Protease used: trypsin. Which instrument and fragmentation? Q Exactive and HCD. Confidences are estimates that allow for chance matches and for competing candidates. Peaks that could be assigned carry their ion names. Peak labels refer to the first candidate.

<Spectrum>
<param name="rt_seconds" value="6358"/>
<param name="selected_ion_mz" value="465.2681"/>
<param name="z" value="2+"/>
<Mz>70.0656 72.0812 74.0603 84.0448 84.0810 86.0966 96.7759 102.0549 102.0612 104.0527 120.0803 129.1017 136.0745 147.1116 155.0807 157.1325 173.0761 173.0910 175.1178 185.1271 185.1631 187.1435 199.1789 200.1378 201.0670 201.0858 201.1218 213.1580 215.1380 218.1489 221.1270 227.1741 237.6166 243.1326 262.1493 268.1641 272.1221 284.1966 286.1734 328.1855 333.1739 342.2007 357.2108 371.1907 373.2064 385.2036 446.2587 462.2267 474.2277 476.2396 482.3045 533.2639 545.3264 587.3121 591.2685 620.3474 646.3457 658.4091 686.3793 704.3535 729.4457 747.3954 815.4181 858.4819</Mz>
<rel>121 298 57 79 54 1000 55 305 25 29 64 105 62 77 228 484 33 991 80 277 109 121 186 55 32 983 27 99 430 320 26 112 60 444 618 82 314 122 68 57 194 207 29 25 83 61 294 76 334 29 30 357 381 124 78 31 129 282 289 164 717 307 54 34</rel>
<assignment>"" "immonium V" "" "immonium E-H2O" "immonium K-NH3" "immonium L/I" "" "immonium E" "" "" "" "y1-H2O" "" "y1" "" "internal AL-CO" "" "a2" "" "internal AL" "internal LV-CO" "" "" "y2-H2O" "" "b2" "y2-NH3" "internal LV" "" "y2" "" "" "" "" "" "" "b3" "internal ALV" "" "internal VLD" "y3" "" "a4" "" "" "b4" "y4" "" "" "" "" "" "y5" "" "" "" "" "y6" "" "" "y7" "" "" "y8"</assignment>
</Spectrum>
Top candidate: AEALVLDAK (confidence 0.99)
Modified residues: none | Molecular formula: C41H72N10O14 | Calculated monoisotopic mass: 928.5229 Da | Precursor error: -1.4 ppm | Matched intensity: 60% | Bond coverage: 8 of 8 | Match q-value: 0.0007 | Measured neutral mass: 928.522 Da